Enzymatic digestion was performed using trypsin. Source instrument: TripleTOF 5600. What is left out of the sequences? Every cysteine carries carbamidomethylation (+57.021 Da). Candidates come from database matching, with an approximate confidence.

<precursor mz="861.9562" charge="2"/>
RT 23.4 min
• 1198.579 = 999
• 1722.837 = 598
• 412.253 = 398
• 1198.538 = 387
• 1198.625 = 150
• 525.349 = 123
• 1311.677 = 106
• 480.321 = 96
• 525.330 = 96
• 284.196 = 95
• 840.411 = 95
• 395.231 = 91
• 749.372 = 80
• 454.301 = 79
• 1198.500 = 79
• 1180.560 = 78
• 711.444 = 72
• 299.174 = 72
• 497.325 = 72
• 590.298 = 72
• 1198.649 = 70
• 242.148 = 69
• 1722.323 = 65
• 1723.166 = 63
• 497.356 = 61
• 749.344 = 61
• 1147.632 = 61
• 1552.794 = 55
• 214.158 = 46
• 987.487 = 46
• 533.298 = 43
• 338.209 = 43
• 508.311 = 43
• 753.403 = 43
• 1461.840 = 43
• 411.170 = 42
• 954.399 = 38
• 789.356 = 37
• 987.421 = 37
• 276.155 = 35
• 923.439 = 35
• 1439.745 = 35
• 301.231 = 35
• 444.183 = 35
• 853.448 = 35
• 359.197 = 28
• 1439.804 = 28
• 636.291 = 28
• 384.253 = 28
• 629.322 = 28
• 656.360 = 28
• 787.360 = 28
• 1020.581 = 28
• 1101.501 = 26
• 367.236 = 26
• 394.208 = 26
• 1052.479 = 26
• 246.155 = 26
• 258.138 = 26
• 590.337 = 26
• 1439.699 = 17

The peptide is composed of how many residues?
Residue count: 16.

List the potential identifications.
* LGLQIPNFSYGTGVEK	99%

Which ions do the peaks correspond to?
* 242.15 = internal LQ
* 276.16 = y2
* 284.20 = b3
* 395.23 = b4-NH3
* 412.25 = b4
* 508.31 = b5-NH3
* 525.35 = b5
* 533.30 = y5
* 840.41 = y8
* 853.45 = precursor-NH3(2+)
* 987.49 = y9
* 1101.50 = y10
* 1180.56 = y11-H2O
* 1198.58 = y11
* 1311.68 = y12
* 1439.70 = y13
* 1552.79 = y14